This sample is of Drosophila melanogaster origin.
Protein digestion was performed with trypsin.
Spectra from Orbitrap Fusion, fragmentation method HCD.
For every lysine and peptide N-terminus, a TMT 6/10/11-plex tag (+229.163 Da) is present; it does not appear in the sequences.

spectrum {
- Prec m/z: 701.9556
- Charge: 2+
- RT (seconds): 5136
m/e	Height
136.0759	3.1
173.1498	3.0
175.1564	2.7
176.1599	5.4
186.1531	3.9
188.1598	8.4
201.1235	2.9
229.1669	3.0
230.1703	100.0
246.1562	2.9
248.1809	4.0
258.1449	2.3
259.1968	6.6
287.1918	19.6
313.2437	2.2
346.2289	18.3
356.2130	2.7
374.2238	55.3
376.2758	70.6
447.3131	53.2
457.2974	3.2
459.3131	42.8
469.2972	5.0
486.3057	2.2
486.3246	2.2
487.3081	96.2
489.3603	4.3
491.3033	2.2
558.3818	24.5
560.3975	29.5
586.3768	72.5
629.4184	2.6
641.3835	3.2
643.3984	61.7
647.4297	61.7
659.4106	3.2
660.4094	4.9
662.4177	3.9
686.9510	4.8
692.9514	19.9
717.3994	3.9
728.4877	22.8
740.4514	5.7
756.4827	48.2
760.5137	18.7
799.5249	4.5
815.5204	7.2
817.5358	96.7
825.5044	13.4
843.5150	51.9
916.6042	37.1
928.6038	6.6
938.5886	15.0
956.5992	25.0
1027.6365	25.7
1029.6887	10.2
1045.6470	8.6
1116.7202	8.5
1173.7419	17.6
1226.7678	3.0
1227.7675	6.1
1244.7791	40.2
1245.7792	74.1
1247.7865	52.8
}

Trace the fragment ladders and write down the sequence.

Precursor at m/z 701.9556 and 2+, hence neutral mass 1401.897 Da.

y-ion series, C-terminus onward, starting at 19.018 (water plus a proton):
y1 376.2758: +357.2580 = K(+229.16)
y2 447.3131: +71.0373 = A
y3 560.3975: +113.0844 = L/I
y4 647.4297: +87.0322 = S
y5 760.5137: +113.0840 = L/I
y6 817.5358: +57.0221 = G
y7 916.6042: +99.0684 = V
y8 1029.6887: +113.0845 = L/I
y9 1116.7202: +87.0315 = S
Delta mass, final y ion to intact peptide (MH+): 286.18 = G with the terminal +229.16

b series read N-terminus first; origin at a proton (1.007):
b1 287.1918: +286.1845 = G with the terminal +229.16
b2 374.2238: +87.0320 = S
b3 487.3081: +113.0843 = L/I
b4 586.3768: +99.0687 = V
b5 643.3984: +57.0216 = G
b6 756.4827: +113.0843 = L/I
b7 843.5150: +87.0323 = S
b8 956.5992: +113.0842 = L/I
b9 1027.6365: +71.0373 = A
Difference between MH+ less water and the last b ion: 357.26 = K(+229.16)

GSLVGLSLAK is the matched peptide, and its calculated mass is 1401.896 Da. Telling L from I takes more than these masses.

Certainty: very high, 99%
Ions assigned:
ion	m/z
internal SL	201.1235
tag ion	230.1703
internal GLS	258.1449
a1	259.1968
b1	287.1918
a2	346.2289
b2-H2O	356.2130
b2	374.2238
y1	376.2758
y2	447.3131
a3	459.3131
b3-H2O	469.2972
b3	487.3081
a4	558.3818
y3	560.3975
b4	586.3768
y4-H2O	629.4184
b5	643.3984
y4	647.4297
parent-H2O++	692.9514
a6	728.4877
b6	756.4827
y5	760.5137
y6-H2O	799.5249
a7	815.5204
y6	817.5358
b7-H2O	825.5044
b7	843.5150
y7	916.6042
a8	928.6038
b8-H2O	938.5886
b8	956.5992
b9	1027.6365
y8	1029.6887
y9	1116.7202